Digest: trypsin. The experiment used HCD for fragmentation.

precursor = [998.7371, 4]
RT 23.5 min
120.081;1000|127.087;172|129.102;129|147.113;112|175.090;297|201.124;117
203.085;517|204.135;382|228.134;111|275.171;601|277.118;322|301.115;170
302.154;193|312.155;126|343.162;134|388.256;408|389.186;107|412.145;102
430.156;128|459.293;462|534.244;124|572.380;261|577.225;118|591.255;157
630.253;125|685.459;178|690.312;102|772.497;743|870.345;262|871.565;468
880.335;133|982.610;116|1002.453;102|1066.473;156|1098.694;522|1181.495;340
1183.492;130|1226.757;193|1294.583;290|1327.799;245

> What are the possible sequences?
AMVSYGM[Oxidation]NPVDLFEANDLFESGNM[Oxidation]TQVQVSLLALAGK
Match confidence: 99%

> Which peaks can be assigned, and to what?
immonium F 120.081, y(1)-18 129.102, y(1) 147.113, a(2) 175.090, int. SL 201.124, b(2) 203.085, y(2) 204.135, int. QV 228.134, y(3) 275.171, int. FE 277.118, int. AND 301.115, b(3) 302.154, int. PVD 312.155, int. NDL 343.162, y(4) 388.256, b(4) 389.186, int. EAND 430.156, y(5) 459.293, b(5)-18 534.244, y(6) 572.380, b(6)-18 591.255, y(7) 685.459, y(8) 772.497, b(8) 870.345, y(9) 871.565, b(10) 1066.473, y(11) 1098.694, b(11) 1181.495, y(12) 1226.757, b(12) 1294.583, y(13) 1327.799

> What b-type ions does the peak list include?
b2, b3, b4, b8, b10, b11 and b12.